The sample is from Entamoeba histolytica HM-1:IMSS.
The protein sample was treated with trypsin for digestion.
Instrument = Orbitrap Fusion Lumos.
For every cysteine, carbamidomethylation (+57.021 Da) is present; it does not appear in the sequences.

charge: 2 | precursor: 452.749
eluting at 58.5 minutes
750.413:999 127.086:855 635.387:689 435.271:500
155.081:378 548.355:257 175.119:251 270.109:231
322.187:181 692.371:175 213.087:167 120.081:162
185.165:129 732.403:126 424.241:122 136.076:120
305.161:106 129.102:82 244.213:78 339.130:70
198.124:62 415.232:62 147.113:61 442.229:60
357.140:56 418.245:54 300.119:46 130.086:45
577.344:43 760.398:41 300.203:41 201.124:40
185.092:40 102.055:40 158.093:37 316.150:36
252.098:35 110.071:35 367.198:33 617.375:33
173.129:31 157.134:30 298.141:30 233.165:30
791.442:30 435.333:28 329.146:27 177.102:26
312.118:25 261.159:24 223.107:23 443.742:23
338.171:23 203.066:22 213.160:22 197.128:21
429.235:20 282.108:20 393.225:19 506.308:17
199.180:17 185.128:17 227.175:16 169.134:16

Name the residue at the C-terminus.
Arginine, written R.

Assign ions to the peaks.
mz,ion
750.41,y6
127.09,a2
635.39,y5
435.27,y3
155.08,b2
548.36,y4
175.12,y1
270.11,b3
322.19,y2
213.09,internal-PD
120.08,imm. F
732.40,y6-H2O
424.24,y7^2
305.16,y2-NH3
339.13,b4-H2O
415.23,y7-H2O^2
357.14,b4
418.25,y3-NH3
300.12,internal-PDS
201.12,internal-SI
185.09,internal-PD-CO
158.09,y1-NH3
316.15,internal-DSI
252.10,b3-H2O
367.20,y6-NH3^2
617.38,y5-H2O
173.13,internal-SI-CO
298.14,internal-DSI-H2O
233.17,internal-LF-CO
329.15,a4
261.16,internal-LF
443.74,precursor-H2O^2
203.07,internal-DS
429.24,internal-DSIL
282.11,internal-PDS-H2O
199.18,internal-IL-CO
227.18,internal-IL

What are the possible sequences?
GPDSILFR
Probability correct: 0.99

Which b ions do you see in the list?
b2, b3 and b4.

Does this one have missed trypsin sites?
None.